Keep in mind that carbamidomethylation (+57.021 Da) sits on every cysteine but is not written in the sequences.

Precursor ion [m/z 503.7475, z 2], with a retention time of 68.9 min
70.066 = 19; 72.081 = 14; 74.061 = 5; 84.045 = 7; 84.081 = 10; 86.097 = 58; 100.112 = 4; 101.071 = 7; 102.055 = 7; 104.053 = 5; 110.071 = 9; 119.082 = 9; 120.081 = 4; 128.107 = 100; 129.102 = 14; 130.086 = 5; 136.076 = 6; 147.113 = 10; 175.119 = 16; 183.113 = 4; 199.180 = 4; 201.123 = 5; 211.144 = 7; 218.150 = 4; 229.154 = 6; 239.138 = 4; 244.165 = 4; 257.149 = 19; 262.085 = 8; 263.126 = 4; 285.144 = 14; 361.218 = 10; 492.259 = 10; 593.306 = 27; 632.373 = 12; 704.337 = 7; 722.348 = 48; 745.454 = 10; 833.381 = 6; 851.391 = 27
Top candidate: [Acetyl]-IEETMSVR - 0.80
Observed mass: 1005.480 Da
Assigned peaks:
ion	m/z
a1	128.107
imm. L/I	86.097
y6	722.348
y7	851.391
y5	593.306
a2	257.149
y1	175.119
b2	285.144
imm. V	72.081
y3	361.218
y4	492.259
y6-H2O	704.337
imm. E-H2O	84.045
imm. E	102.055
y7-H2O	833.381
imm. T	74.061
imm. M	104.053

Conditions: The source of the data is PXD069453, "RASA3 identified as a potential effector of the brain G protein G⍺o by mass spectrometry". Species: Mus musculus. Sample conditions: material: whole brain lysate immunoprecipitate; treatment: control IgG IP; extract: gel plug in-gel tryptic digest. The protease used was trypsin. Acquired on Q Exactive Plus.